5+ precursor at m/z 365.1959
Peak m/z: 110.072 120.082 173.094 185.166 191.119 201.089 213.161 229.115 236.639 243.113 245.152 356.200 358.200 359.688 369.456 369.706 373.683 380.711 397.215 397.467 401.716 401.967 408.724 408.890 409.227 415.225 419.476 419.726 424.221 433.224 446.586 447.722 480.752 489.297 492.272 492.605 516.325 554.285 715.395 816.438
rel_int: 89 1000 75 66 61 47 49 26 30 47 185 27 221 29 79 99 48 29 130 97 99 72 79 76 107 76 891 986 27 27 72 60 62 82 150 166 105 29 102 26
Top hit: FAEHLSAHITPEWRK
Match probability: 99%
Elemental formula: C84H124N24O22
Monoisotopic mass: 1820.9322 Da
Matched intensity: 44%
Bond coverage: 7 of 14
Protein's organism: Homo sapiens
Residues whose order the peaks leave open: F1-E3, S6-A7, H8-I9, P11-E12, W13-K15
Assignments: 489.297 y3 | 245.152 y3^2+ | 715.395 y5 | 358.200 y5^2+ | 816.438 y6 | 408.724 y6^2+ | 356.200 y8^3+ | 408.890 y10^3+ | 446.586 y11^3+ | 492.272 y12^3+ | 243.113 b4^2+ | 554.285 b10^2+ | 236.639 y3-17^2+ | 191.119 a2 | 110.072 immonium H | 120.082 immonium F | 409.227 y10^3+ isotope | 492.605 y12^3+ isotope

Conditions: Taxonomy: Homo sapiens. Protease: trypsin. Fragmentation mode: HCD.